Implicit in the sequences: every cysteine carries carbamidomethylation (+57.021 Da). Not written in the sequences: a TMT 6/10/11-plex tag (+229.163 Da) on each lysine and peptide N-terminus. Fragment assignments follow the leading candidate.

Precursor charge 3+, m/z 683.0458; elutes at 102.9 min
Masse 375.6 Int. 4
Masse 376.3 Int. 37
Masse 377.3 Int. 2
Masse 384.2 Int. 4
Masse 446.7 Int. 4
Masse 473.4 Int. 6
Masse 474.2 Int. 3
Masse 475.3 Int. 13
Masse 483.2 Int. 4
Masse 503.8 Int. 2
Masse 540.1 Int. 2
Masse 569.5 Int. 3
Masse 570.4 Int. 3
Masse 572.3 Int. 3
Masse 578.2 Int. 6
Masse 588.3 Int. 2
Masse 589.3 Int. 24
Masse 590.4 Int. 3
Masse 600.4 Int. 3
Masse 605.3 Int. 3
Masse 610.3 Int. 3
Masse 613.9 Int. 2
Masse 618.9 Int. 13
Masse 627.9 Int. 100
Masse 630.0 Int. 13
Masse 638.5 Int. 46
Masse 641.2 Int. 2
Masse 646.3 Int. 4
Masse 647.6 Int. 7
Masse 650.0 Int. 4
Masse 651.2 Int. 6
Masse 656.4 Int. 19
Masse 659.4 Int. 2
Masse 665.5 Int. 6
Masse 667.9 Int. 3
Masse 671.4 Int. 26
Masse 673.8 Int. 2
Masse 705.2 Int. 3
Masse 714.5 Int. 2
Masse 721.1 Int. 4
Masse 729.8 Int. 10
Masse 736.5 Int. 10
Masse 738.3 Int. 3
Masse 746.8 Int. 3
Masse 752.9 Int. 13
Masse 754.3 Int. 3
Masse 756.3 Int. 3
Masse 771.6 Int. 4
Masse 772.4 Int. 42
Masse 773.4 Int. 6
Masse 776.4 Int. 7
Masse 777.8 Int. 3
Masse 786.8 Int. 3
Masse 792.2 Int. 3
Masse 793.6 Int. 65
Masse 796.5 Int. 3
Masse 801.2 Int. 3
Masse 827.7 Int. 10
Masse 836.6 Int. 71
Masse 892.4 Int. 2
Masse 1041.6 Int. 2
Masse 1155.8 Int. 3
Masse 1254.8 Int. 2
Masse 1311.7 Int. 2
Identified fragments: b10++ = 627.9, b14++ = 836.6, y5 = 793.6, y10++ = 638.5, b5 = 772.4, y1 = 376.3, b4 = 671.4, y3 = 589.3, b11++ = 656.4, y2 = 475.3, b10-H2O++ = 618.9, y4 = 736.5, b12++ = 729.8, b14-H2O++ = 827.7, y5-NH3 = 776.4, b5 isotope = 773.4, b9++ = 578.2, y3 isotope = 590.4, b3 = 600.4, b8 = 1041.6, b11 = 1311.7, y7++ = 503.8, y1 isotope = 377.3
Sequence: LEQATPGDNVGFNVK
Chance of being right: 99%
Chemical formula: C85[13C]8H149N21[15N]2O28
Precursor mass error: +0.2 ppm
Backbone bonds with an ion: 10 of 14
Neutral mass: 2046.116 Da
Specificity: one end was not made by the enzyme

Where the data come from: Species sampled: Paratrimastix pyriformis. Sample details: material: cells; tmt channels: differential centrifugation subcellular fractions (LOPIT). For digestion, trypsin was used. Spectra were acquired by CID fragmentation; the instrument was Orbitrap Fusion. Fragment m/z values are accurate only to about 0.5.